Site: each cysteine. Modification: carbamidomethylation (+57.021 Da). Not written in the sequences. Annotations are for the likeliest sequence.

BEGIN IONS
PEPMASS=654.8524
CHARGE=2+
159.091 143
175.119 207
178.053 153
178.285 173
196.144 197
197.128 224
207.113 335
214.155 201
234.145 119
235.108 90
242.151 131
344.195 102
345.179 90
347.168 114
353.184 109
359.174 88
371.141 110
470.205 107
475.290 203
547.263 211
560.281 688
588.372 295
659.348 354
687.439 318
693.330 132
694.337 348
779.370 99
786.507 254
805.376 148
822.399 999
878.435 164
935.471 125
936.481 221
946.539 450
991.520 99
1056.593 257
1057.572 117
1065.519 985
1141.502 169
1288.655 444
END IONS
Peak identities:
ion	m/z
y8	946.539
a2	207.113
y6	687.439
y5	588.372
y9-H2O	1056.593
y7	786.507
y4	475.290
y2	234.145
y9-NH3	1057.572
y3-H2O	344.195
b2	235.108
y3-NH3	345.179
internal-CVV	359.174
Possible identities: {"AYQCVVLLQSK": 0.99}
Mods: only the fixed ones
Calculated monoisotopic mass: 1307.6908 Da
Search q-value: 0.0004
Protein's organism: Mus musculus
Measured neutral mass: 1307.690 Da
Residues the ladder does not order: A1-Y2, L8-Q9, S10-K11

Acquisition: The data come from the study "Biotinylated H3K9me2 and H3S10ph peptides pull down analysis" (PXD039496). This sample is of Mus musculus origin. Sample details: strain: EGFP-SSC cell line; material: spermatogonial stem cell lysate; treatment: H3K9me2 peptide bait; time: 48 h differentiation co-culture; extract: biotin-streptavidin peptide pull-down, on-bead digest. Digestion protease: trypsin. MS instrument: Orbitrap Fusion Lumos. These are deconvoluted peaks, so an ion of higher charge, the precursor included, can appear at its 1+ m/z.